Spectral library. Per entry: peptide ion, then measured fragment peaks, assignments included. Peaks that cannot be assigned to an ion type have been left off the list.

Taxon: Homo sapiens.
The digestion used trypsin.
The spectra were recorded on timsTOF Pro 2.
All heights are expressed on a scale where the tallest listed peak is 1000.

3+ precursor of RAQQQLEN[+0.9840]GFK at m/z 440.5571
```text
243.1340=59 [internal LE]
351.1980=208 [y3]
356.2030=253 [b3]
456.2640=68 [a4]
466.2230=573 [y4]
484.2610=484 [b4]
577.2570=340 [y5-H2O]
584.3270=119 [a5]
595.2790=919 [y5]
612.3260=296 [b5]
690.3480=159 [y6-H2O]
708.3540=1000 [y6]
819.3730=162 [y7-NH3]
836.4270=152 [y7]
```
Match confidence: 99%